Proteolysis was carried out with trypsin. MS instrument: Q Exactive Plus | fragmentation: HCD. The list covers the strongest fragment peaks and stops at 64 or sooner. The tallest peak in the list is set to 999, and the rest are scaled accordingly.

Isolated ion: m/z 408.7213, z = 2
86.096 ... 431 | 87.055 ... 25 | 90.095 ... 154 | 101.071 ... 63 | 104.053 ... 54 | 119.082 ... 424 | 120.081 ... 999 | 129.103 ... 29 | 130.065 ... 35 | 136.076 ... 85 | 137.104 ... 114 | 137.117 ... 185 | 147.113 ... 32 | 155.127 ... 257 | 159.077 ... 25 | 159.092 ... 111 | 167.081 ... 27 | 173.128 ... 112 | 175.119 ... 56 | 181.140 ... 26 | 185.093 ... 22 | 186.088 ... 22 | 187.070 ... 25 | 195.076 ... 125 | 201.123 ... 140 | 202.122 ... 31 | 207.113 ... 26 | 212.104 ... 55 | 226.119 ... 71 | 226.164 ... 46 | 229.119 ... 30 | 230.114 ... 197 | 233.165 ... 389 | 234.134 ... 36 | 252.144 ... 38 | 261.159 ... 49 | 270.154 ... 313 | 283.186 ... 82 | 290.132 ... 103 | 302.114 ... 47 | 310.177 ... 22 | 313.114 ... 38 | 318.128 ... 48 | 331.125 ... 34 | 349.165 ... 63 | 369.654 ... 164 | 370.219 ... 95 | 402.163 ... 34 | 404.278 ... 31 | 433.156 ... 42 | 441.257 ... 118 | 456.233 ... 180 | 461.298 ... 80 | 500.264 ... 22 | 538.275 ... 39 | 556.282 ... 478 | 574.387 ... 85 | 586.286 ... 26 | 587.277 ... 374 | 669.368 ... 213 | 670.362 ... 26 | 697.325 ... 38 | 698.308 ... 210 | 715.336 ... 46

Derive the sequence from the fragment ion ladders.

Neutral mass 815.428 Da (precursor m/z 408.7213, 2+).

Here is the y series, read from the C-terminus and starting from water plus a proton (19.018):
y1 155.127: +136.109 = K(+8.01)
y2 226.164: +71.037 = A
y3 283.186: +57.022 = G
y4 370.219: +87.033 = S
y5 441.257: +71.038 = A
y6 556.282: +115.025 = D
y7 669.368: +113.086 = L/I
Beyond the last y ion, up to the whole peptide (MH+): 147.07 = F

This spectrum was matched to FLDASGAK(+8), which has a computed mass of 815.427 Da. Note that the steps do not separate L from I.

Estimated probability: 99%
Annotated peaks:
* 86.10 = immonium L/I
* 120.08 = immonium F
* 137.12 = y1-18
* 155.13 = y1
* 159.08 = internal AS
* 187.07 = internal DA
* 201.12 = internal LD-28
* 226.16 = y2
* 229.12 = internal LD
* 233.17 = a2
* 261.16 = b2
* 283.19 = y3
* 331.13 = internal DASG
* 370.22 = y4
* 441.26 = y5
* 538.28 = y6-18
* 556.28 = y6
* 669.37 = y7